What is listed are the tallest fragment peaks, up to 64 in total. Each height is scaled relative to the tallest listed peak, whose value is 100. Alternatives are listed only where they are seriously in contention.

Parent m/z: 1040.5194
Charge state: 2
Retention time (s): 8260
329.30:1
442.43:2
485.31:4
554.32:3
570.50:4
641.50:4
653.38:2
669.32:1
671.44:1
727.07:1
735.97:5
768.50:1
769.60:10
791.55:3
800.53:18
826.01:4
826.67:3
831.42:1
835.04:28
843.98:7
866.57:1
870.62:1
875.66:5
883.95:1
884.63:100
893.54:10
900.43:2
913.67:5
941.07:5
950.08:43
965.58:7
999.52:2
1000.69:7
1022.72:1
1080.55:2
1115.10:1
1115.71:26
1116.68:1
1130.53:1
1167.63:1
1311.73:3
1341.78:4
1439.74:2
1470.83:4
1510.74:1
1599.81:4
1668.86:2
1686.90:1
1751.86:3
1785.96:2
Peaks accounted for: y8 965.58 | y9 +D 1080.55 | y12 +GSS 1311.73 | y16 1751.86 | b1 +[+229.1629]-V 329.30 | b2 +L 442.43 | b3 +Q 570.50 | b4 +A 641.50 | b5 +Q 769.60 | b6 +G 826.67 | b7 +S 913.67 | b8 +S 1000.69 | b9 +D 1115.71 | b11 +PE 1341.78 | b12 +E 1470.83 | b13 +E 1599.81 | b14 +S 1686.90 | b15 +V 1785.96 | b14-H2O 1668.86 | b9 M+1 1116.68
Best match: [+229.1629]-VLQAQGSSDPEEESVLY
Assignment confidence: 99%
Modified residues: a TMT 6/10/11-plex tag on the N-terminus
Elemental formula: C87[13C]4H143N20[15N]O34
Protein: Mitochondrial import receptor subunit TOM34 (TOMM34, Q15785)
Precursor neutral mass: 2079.024 Da
Peptide ends: one end was not made by the enzyme

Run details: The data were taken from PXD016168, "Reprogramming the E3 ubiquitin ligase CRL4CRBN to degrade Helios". Source species: Homo sapiens. Experimental condition: run type: fraction series; strain: Jurkat; material: cells; health: T-cell acute lymphoblastic leukemia cell line; time: 4 hours; tmt channels: vehicle (DMSO) x3, ALV1 1 µM, ALV2 1 µM; fraction: 18. Digest: trypsin. Setup: Orbitrap Fusion Lumos, CID. Expect fragment mass errors of up to 0.5 m/z.